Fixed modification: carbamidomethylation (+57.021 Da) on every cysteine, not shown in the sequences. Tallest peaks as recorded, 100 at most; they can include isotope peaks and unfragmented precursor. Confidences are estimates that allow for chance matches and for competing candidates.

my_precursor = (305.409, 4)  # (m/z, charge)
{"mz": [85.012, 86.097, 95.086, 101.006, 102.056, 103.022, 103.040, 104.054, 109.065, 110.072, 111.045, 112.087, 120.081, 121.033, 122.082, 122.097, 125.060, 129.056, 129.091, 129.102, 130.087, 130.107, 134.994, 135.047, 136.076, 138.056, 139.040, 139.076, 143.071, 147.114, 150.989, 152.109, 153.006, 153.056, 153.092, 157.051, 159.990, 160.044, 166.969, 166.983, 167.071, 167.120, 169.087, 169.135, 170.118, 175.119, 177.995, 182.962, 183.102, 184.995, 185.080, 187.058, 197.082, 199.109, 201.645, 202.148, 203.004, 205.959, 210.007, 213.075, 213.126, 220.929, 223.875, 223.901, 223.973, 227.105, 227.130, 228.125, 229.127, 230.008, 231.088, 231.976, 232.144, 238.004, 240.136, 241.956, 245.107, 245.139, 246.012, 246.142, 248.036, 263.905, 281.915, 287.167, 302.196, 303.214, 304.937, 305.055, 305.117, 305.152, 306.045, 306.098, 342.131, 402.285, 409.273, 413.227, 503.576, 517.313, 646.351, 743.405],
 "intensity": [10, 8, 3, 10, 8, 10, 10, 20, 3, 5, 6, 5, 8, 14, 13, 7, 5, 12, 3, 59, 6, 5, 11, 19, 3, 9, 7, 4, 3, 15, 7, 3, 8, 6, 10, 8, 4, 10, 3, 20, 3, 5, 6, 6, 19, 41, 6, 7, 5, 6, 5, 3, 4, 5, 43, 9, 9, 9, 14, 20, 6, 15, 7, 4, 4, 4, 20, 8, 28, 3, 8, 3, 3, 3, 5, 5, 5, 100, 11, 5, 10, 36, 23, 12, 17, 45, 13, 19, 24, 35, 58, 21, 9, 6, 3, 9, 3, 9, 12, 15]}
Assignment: MEKSPEDVKR
ID confidence: almost certain
Bonds covered: 6 of 9
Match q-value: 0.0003
Source protein: Translation initiation factor RLI1 (RLI1, Q03195)
Residues: 195-204
Organism: Saccharomyces cerevisiae
Measured neutral mass: 1217.607 Da
Order not shown by the fragments: M1-S4
Matched peaks: y2 303.21, y3++ 201.65, y1 175.12, imm(M) 104.05, y6 743.41, y5 646.35, y3++ isotope 202.15, y4 517.31, imm(E) 102.06, y3 402.29, imm(R-NH3) 112.09, y2++ 152.11

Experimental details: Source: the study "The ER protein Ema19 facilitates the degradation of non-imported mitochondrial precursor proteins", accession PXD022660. The study's record names Chlamydomonas reinhardtii and Saccharomyces cerevisiae. The study asks how the ER membrane protein Ema19 affects the fate of mitochondrial precursor proteins that fail to be imported in yeast. Sample details: material: cell lysate; medium: full medium with 2% glucose; extract: GFP-Trap co-immunoprecipitation, on-bead tryptic digest. Digestion enzyme: trypsin. Instrument of acquisition: Q Exactive HF. Multiply charged fragments may be listed at their singly charged m/z, since the data were charge-deconvoluted.